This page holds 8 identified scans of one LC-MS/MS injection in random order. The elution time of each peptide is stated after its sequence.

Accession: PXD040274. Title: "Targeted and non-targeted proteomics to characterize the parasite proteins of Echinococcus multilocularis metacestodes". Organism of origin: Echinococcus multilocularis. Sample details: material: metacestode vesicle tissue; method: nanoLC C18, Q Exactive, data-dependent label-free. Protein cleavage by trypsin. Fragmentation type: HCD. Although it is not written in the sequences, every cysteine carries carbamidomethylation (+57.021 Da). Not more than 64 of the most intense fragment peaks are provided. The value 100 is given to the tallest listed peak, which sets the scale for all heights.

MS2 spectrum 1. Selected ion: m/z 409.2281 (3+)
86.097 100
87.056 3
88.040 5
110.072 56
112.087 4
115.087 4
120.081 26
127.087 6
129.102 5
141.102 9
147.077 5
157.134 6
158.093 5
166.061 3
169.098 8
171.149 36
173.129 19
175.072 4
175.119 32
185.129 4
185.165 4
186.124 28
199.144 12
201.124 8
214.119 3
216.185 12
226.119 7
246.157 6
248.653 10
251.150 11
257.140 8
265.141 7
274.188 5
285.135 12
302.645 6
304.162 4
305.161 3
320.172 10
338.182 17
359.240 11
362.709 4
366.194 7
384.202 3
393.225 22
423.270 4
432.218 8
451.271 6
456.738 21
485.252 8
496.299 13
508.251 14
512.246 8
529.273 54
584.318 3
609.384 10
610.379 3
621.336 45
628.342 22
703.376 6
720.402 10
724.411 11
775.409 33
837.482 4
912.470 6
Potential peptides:
1. ISIHFVPQER, confident
Explained peaks:
86.097 100 imm L/I
87.056 3 n/a
88.040 5 n/a
110.072 56 imm H
112.087 4 imm R-17
115.087 4 n/a
120.081 26 imm F
127.087 6 n/a
129.102 5 n/a
141.102 9 n/a
147.077 5 n/a
157.134 6 n/a
158.093 5 y1-17
166.061 3 n/a
169.098 8 n/a
171.149 36 n/a
173.129 19 a2
175.072 4 n/a
175.119 32 y1
185.129 4 n/a
185.165 4 n/a
186.124 28 n/a
199.144 12 n/a
201.124 8 b2
214.119 3 n/a
216.185 12 n/a
226.119 7 int PQ
246.157 6 n/a
248.653 10 n/a
251.150 11 int IH
257.140 8 int HF-28
265.141 7 y4^2
274.188 5 n/a
285.135 12 int HF
302.645 6 n/a
304.162 4 y2
305.161 3 n/a
320.172 10 int SIH-18
338.182 17 int SIH
359.240 11 n/a
362.709 4 n/a
366.194 7 n/a
384.202 3 int HFV
393.225 22 n/a
423.270 4 a4
432.218 8 y3
451.271 6 b4
456.738 21 y7^2
485.252 8 int SIHF
496.299 13 n/a
508.251 14 n/a
512.246 8 y4-17
529.273 54 y4
584.318 3 n/a
609.384 10 n/a
610.379 3 n/a
621.336 45 n/a
628.342 22 y5
703.376 6 n/a
720.402 10 n/a
724.411 11 n/a
775.409 33 y6
837.482 4 n/a
912.470 6 y7
Eluted at 26.9 min

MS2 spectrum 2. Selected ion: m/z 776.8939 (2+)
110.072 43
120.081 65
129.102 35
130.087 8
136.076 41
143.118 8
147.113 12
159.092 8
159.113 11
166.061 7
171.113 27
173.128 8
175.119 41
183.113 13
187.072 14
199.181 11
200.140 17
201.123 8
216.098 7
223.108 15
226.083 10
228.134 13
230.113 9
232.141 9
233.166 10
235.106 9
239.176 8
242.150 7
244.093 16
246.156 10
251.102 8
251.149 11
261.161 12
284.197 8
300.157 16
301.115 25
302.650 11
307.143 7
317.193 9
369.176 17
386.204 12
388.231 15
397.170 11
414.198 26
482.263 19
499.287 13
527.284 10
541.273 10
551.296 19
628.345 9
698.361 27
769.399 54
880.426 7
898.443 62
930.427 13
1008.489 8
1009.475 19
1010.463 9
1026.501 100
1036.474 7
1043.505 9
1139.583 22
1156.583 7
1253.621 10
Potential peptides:
1. LGENIQEAFYAAAR, confident
Explained peaks:
110.072 43 n/a
120.081 65 imm F
129.102 35 n/a
130.087 8 n/a
136.076 41 imm Y
143.118 8 a2
147.113 12 n/a
159.092 8 n/a
159.113 11 n/a
166.061 7 n/a
171.113 27 b2
173.128 8 n/a
175.119 41 y1
183.113 13 n/a
187.072 14 int GE
199.181 11 n/a
200.140 17 int NI-28
201.123 8 n/a
216.098 7 int EN-28
223.108 15 n/a
226.083 10 int EN-18
228.134 13 int NI
230.113 9 n/a
232.141 9 n/a
233.166 10 n/a
235.106 9 int YA
239.176 8 n/a
242.150 7 int IQ
244.093 16 int EN
246.156 10 y2
251.102 8 n/a
251.149 11 n/a
261.161 12 n/a
284.197 8 n/a
300.157 16 b3
301.115 25 int GEN
302.650 11 n/a
307.143 7 n/a
317.193 9 y3
369.176 17 n/a
386.204 12 a4
388.231 15 y4
397.170 11 b4-17
414.198 26 b4
482.263 19 n/a
499.287 13 a5
527.284 10 b5
541.273 10 n/a
551.296 19 y5
628.345 9 n/a
698.361 27 y6
769.399 54 y7
880.426 7 y8-18
898.443 62 y8
930.427 13 n/a
1008.489 8 y9-18
1009.475 19 y9-17
1010.463 9 n/a
1026.501 100 y9
1036.474 7 n/a
1043.505 9 n/a
1139.583 22 y10
1156.583 7 n/a
1253.621 10 y11
Another precursor seems to contribute: AVLLLLSSSQPGPDR [z=2] - b3 284.197, y5 541.273, y9 930.427, y10 1043.505
Eluted at 36.2 min

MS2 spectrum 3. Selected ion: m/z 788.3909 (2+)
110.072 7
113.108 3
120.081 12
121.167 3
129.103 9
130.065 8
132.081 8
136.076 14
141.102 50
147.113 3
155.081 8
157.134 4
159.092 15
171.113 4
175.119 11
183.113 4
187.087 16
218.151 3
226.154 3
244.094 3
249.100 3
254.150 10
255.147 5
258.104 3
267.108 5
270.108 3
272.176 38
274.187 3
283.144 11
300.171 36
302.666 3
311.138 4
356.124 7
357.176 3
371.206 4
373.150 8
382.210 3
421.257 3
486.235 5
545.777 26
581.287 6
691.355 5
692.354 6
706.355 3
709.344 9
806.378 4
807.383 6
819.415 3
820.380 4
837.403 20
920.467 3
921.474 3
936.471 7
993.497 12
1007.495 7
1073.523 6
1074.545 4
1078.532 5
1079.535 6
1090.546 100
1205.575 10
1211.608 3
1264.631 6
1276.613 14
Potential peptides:
1. LWADPGVQQCFVR, confident
Explained peaks:
110.072 7 n/a
113.108 3 n/a
120.081 12 imm F
121.167 3 n/a
129.103 9 n/a
130.065 8 n/a
132.081 8 n/a
136.076 14 n/a
141.102 50 n/a
147.113 3 n/a
155.081 8 int PG
157.134 4 n/a
159.092 15 imm W
171.113 4 n/a
175.119 11 y1
183.113 4 n/a
187.087 16 n/a
218.151 3 n/a
226.154 3 n/a
244.094 3 n/a
249.100 3 n/a
254.150 10 int PGV
255.147 5 n/a
258.104 3 n/a
267.108 5 n/a
270.108 3 int DPG
272.176 38 a2
274.187 3 y2
283.144 11 n/a
300.171 36 b2
302.666 3 n/a
311.138 4 n/a
356.124 7 n/a
357.176 3 n/a
371.206 4 b3
373.150 8 int WAD
382.210 3 int PGVQ
421.257 3 y3
486.235 5 b4
545.777 26 y9^2
581.287 6 y4
691.355 5 n/a
692.354 6 n/a
706.355 3 n/a
709.344 9 y5
806.378 4 n/a
807.383 6 n/a
819.415 3 n/a
820.380 4 y6-17
837.403 20 y6
920.467 3 n/a
921.474 3 n/a
936.471 7 y7
993.497 12 y8
1007.495 7 n/a
1073.523 6 y9-17
1074.545 4 n/a
1078.532 5 n/a
1079.535 6 n/a
1090.546 100 y9
1205.575 10 y10
1211.608 3 n/a
1264.631 6 n/a
1276.613 14 y11
Eluted at 33.6 min

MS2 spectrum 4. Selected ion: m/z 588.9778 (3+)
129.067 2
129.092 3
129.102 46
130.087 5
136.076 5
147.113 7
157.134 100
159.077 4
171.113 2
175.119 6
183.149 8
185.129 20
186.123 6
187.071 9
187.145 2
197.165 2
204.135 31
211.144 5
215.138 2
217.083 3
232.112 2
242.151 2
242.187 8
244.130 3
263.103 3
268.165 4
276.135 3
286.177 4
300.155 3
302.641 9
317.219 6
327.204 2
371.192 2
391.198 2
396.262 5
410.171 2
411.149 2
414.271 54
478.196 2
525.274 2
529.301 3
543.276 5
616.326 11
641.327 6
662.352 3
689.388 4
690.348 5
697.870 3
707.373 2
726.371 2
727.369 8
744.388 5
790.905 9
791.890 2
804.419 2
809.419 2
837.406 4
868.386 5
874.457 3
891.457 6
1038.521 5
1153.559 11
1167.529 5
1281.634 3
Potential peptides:
1. AIGEIKDFFQSDPLGK, confident
Explained peaks:
129.067 2 n/a
129.092 3 n/a
129.102 46 y1-18
130.087 5 y1-17
136.076 5 n/a
147.113 7 y1
157.134 100 a2
159.077 4 int GE-28
171.113 2 int IG
175.119 6 n/a
183.149 8 int PL-28
185.129 20 b2
186.123 6 y2-18
187.071 9 int GE
187.145 2 n/a
197.165 2 n/a
204.135 31 y2
211.144 5 int PL
215.138 2 n/a
217.083 3 n/a
232.112 2 n/a
242.151 2 b3
242.187 8 int IK
244.130 3 int KD
263.103 3 int DF
268.165 4 int PLG
276.135 3 int FQ
286.177 4 n/a
300.155 3 y6-17^2
302.641 9 n/a
317.219 6 y3
327.204 2 n/a
371.192 2 b4
391.198 2 int KDF
396.262 5 y4-18
410.171 2 int DFF
411.149 2 n/a
414.271 54 y4
478.196 2 int FQSD
525.274 2 n/a
529.301 3 y5
543.276 5 n/a
616.326 11 y6
641.327 6 y11^2
662.352 3 n/a
689.388 4 n/a
690.348 5 n/a
697.870 3 y12^2
707.373 2 n/a
726.371 2 y7-18
727.369 8 y7-17
744.388 5 y7
790.905 9 y14^2
791.890 2 n/a
804.419 2 n/a
809.419 2 n/a
837.406 4 n/a
868.386 5 n/a
874.457 3 n/a
891.457 6 y8
1038.521 5 y9
1153.559 11 y10
1167.529 5 n/a
1281.634 3 y11
Eluted at 38.6 min

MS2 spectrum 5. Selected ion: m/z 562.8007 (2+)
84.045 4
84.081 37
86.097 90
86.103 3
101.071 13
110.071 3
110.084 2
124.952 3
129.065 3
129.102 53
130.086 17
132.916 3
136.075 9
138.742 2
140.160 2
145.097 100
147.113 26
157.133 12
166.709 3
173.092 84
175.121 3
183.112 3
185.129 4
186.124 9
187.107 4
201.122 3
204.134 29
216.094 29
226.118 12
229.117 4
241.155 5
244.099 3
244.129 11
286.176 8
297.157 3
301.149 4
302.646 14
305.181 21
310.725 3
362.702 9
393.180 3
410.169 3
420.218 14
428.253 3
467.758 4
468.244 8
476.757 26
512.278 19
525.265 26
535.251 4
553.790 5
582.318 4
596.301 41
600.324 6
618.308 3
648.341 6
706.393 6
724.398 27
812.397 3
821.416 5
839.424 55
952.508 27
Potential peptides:
1. TAIDKAGYTGK, confident
Explained peaks:
84.045 4 n/a
84.081 37 imm K-17
86.097 90 imm L/I
86.103 3 n/a
101.071 13 int AG-28
110.071 3 n/a
110.084 2 n/a
124.952 3 n/a
129.065 3 int AG
129.102 53 y1-18
130.086 17 y1-17
132.916 3 n/a
136.075 9 imm Y
138.742 2 n/a
140.160 2 n/a
145.097 100 a2
147.113 26 y1
157.133 12 int AI-28
166.709 3 n/a
173.092 84 b2
175.121 3 n/a
183.112 3 n/a
185.129 4 int AI
186.124 9 y2-18
187.107 4 y2-17
201.122 3 int ID-28
204.134 29 y2
216.094 29 n/a
226.118 12 n/a
229.117 4 int ID
241.155 5 n/a
244.099 3 n/a
244.129 11 int DK
286.176 8 b3
297.157 3 n/a
301.149 4 n/a
302.646 14 n/a
305.181 21 y3
310.725 3 n/a
362.702 9 y7^2
393.180 3 n/a
410.169 3 n/a
420.218 14 y8^2
428.253 3 n/a
467.758 4 n/a
468.244 8 y4
476.757 26 y9^2
512.278 19 y10^2
525.265 26 y5
535.251 4 n/a
553.790 5 precursor-18^2
582.318 4 b6-18
596.301 41 y6
600.324 6 n/a
618.308 3 n/a
648.341 6 n/a
706.393 6 y7-18
724.398 27 y7
812.397 3 n/a
821.416 5 y8-18
839.424 55 y8
952.508 27 y9
Eluted at 15.1 min

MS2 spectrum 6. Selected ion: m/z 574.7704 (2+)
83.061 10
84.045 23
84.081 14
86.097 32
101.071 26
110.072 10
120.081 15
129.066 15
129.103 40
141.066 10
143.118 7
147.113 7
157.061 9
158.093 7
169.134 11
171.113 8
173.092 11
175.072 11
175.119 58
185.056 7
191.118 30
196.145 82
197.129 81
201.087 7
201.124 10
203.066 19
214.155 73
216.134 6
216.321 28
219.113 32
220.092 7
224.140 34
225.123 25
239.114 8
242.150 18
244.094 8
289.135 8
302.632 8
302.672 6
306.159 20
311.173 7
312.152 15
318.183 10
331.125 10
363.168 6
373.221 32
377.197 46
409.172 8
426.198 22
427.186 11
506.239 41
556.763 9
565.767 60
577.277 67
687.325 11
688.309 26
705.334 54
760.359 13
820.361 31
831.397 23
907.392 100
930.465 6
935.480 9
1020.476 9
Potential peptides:
1. QLSDQAEAMR, confident
Explained peaks:
83.061 10 n/a
84.045 23 imm E-18
84.081 14 n/a
86.097 32 imm L/I
101.071 26 a1
110.072 10 n/a
120.081 15 n/a
129.066 15 n/a
129.103 40 n/a
141.066 10 n/a
143.118 7 n/a
147.113 7 n/a
157.061 9 n/a
158.093 7 y1-17
169.134 11 n/a
171.113 8 n/a
173.092 11 int AE-28
175.072 11 int SD-28
175.119 58 y1
185.056 7 int SD-18
191.118 30 n/a
196.145 82 n/a
197.129 81 n/a
201.087 7 int AE
201.124 10 int LS
203.066 19 int SD
214.155 73 a2
216.134 6 n/a
216.321 28 n/a
219.113 32 n/a
220.092 7 n/a
224.140 34 b2-18
225.123 25 b2-17
239.114 8 n/a
242.150 18 b2
244.094 8 int DQ
289.135 8 y2-17
302.632 8 n/a
302.672 6 n/a
306.159 20 y2
311.173 7 b3-18
312.152 15 b3-17
318.183 10 n/a
331.125 10 int SDQ
363.168 6 n/a
373.221 32 n/a
377.197 46 y3
409.172 8 n/a
426.198 22 b4-18
427.186 11 b4-17
506.239 41 y4
556.763 9 n/a
565.767 60 precursor-18^2
577.277 67 y5
687.325 11 y6-18
688.309 26 y6-17
705.334 54 y6
760.359 13 n/a
820.361 31 y7
831.397 23 n/a
907.392 100 y8
930.465 6 n/a
935.480 9 n/a
1020.476 9 y9
Eluted at 18.4 min

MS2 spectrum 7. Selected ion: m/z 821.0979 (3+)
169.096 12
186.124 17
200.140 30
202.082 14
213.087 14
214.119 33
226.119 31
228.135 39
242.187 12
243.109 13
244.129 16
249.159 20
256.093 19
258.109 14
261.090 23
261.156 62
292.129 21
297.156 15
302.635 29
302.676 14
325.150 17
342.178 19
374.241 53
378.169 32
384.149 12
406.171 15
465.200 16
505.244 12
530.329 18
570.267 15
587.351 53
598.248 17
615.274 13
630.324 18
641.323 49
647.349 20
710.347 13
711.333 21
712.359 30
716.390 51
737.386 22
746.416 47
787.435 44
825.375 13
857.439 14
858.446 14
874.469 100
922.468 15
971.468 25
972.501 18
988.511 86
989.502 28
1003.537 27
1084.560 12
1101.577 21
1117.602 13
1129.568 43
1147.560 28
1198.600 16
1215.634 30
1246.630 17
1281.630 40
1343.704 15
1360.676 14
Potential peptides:
1. KIYQNVQEGSVNLNSAEGGVLNK, confident
Explained peaks:
169.096 12 n/a
186.124 17 int NV-28
200.140 30 int VQ-28
202.082 14 int NS
213.087 14 n/a
214.119 33 int NV
226.119 31 n/a
228.135 39 int VQ
242.187 12 b2
243.109 13 int QN
244.129 16 y2-17
249.159 20 n/a
256.093 19 n/a
258.109 14 int QE
261.090 23 n/a
261.156 62 y2
292.129 21 int YQ
297.156 15 n/a
302.635 29 n/a
302.676 14 n/a
325.150 17 n/a
342.178 19 int QNV
374.241 53 y3
378.169 32 n/a
384.149 12 n/a
406.171 15 int YQN
465.200 16 n/a
505.244 12 int YQNV
530.329 18 y5
570.267 15 n/a
587.351 53 y6
598.248 17 n/a
615.274 13 n/a
630.324 18 b5-17
641.323 49 n/a
647.349 20 b5
710.347 13 n/a
711.333 21 n/a
712.359 30 n/a
716.390 51 y7
737.386 22 b13^2
746.416 47 b6
787.435 44 y8
825.375 13 n/a
857.439 14 b7-17
858.446 14 y17^2
874.469 100 b7
922.468 15 n/a
971.468 25 y10-17
972.501 18 n/a
988.511 86 y10
989.502 28 n/a
1003.537 27 b8
1084.560 12 y11-17
1101.577 21 y11
1117.602 13 n/a
1129.568 43 b10-18
1147.560 28 b10
1198.600 16 y12-17
1215.634 30 y12
1246.630 17 b11
1281.630 40 n/a
1343.704 15 n/a
1360.676 14 b12
Eluted at 28.6 min

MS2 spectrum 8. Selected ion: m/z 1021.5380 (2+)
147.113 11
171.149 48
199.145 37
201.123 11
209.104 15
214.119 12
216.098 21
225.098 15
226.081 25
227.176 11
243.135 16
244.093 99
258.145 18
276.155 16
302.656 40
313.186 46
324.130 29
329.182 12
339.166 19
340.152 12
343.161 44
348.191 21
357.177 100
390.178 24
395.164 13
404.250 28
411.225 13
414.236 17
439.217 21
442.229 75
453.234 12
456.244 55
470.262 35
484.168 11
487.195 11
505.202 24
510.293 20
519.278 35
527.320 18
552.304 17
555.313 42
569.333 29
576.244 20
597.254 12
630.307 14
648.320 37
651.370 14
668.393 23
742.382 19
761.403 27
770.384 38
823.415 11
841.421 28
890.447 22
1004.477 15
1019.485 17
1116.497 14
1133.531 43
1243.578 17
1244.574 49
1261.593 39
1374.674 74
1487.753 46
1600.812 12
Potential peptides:
1. VVNELLLQNEEIEDKEK, confident
Explained peaks:
147.113 11 y1
171.149 48 a2
199.145 37 b2
201.123 11 n/a
209.104 15 n/a
214.119 12 int VN
216.098 21 int NE-28
225.098 15 n/a
226.081 25 int NE-18
227.176 11 int LL
243.135 16 int EL
244.093 99 int NE
258.145 18 y2-18
276.155 16 y2
302.656 40 n/a
313.186 46 b3
324.130 29 n/a
329.182 12 n/a
339.166 19 int NEL-18
340.152 12 n/a
343.161 44 int VNE
348.191 21 n/a
357.177 100 int NEL
390.178 24 n/a
395.164 13 n/a
404.250 28 y3
411.225 13 n/a
414.236 17 a4
439.217 21 n/a
442.229 75 b4
453.234 12 n/a
456.244 55 int VNEL
470.262 35 int NELL
484.168 11 n/a
487.195 11 n/a
505.202 24 n/a
510.293 20 n/a
519.278 35 y4
527.320 18 a5
552.304 17 n/a
555.313 42 b5
569.333 29 n/a
576.244 20 n/a
597.254 12 n/a
630.307 14 y5-18
648.320 37 y5
651.370 14 b6-17
668.393 23 b6
742.382 19 n/a
761.403 27 y6
770.384 38 n/a
823.415 11 n/a
841.421 28 n/a
890.447 22 y7
1004.477 15 n/a
1019.485 17 y8
1116.497 14 y9-17
1133.531 43 y9
1243.578 17 y10-18
1244.574 49 y10-17
1261.593 39 y10
1374.674 74 y11
1487.753 46 y12
1600.812 12 n/a
Eluted at 29.6 min